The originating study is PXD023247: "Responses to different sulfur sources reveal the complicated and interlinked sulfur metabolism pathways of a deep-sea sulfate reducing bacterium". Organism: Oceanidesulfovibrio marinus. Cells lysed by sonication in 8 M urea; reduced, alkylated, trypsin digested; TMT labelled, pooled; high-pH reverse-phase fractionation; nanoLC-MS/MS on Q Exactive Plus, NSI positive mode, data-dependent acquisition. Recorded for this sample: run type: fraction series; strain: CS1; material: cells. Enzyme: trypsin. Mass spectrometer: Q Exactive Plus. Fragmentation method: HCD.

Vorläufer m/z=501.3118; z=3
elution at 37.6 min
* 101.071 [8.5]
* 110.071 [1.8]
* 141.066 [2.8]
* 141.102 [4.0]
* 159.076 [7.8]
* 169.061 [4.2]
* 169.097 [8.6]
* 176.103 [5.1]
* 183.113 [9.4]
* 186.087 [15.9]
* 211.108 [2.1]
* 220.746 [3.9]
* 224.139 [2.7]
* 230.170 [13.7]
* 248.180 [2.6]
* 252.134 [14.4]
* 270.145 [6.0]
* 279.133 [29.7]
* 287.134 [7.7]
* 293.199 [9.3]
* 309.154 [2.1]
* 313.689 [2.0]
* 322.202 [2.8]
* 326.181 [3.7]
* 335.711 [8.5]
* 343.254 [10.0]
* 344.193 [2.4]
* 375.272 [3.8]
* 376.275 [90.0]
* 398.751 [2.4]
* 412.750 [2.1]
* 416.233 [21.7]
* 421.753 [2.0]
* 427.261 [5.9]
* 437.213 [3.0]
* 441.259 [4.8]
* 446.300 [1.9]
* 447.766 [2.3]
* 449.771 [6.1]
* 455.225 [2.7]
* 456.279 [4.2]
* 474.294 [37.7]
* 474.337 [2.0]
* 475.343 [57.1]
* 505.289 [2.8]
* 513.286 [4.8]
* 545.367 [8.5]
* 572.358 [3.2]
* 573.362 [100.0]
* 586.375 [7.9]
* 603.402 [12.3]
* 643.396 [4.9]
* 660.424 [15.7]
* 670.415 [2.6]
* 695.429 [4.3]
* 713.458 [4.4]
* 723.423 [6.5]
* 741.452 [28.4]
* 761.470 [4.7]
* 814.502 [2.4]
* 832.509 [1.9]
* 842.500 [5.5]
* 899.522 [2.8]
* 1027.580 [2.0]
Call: (tmt)-LMVPATGQVK(tmt), probability 0.50; or (tmt)-IMVPATGQVK(tmt), probability 0.50
Assigned peaks, assuming the first: 376.28 y1, 475.34 y2, 603.40 y3, 660.42 y4, 761.47 y5, 832.51 y6, 343.25 b1, 474.29 b2, 573.36 b3, 670.42 b4, 741.45 b5, 842.50 b6, 899.52 b7, 1027.58 b8, 586.38 y3-NH3, 643.40 y4-NH3, 322.20 y4-NH3++, 814.50 y6-H2O, 456.28 b2-H2O, 446.30 a2, 545.37 a3, 713.46 a5, 141.07 internal TG-H2O, 141.10 internal PA-CO, 159.08 internal TG, 169.10 internal PA, 186.09 internal GQ, 252.13 internal PAT-H2O, 270.15 internal PAT, 287.13 internal TGQ, 455.23 internal PATGQ, 101.07 imm(Q), 230.17 cleaved tag